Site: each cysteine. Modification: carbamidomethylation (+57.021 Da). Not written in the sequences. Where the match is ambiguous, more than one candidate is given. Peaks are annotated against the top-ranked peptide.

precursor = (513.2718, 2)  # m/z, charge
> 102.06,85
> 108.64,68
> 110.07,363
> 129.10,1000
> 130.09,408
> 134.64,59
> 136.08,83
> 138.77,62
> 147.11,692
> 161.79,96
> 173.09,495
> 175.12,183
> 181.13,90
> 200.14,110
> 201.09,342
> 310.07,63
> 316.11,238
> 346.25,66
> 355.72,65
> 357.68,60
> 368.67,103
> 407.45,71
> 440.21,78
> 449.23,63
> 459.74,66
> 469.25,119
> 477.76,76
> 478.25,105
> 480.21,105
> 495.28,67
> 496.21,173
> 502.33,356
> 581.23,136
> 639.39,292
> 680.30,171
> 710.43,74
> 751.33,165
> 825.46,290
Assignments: y_1-H2O at 129.10; y_1 at 147.11; a_2 at 173.09; y_1-NH3 at 130.09; imm H at 110.07; y_5 at 502.33; b_2 at 201.09; y_6 at 639.39; y_8 at 825.46; b_3 at 316.11; b_7 at 680.30; b_8 at 751.33; b_6 at 581.23; internal-AK at 200.14; imm E at 102.06; y_9 2+ at 477.76; y_7 at 710.43; y_3 at 346.25; y_7 2+ at 355.72
Proposed peptide: AEDAHGVAKK 99%
Molecular formula: C43H72N14O15
Error: -1.1 ppm
Matched intensity: 76%
Bonds covered: 9 of 9
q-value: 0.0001
Protein's organism: Danio rerio
Neutral mass: 1024.529 Da
Stretches of unproven order: none

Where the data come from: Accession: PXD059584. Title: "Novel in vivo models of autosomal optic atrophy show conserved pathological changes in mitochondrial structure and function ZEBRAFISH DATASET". In terms of species, the sample is from Danio rerio. Proteins were subjected to digestion with trypsin. Instrument: Q Exactive. Fragment peaks have been charge-reduced to 1+ wherever their charge could be determined.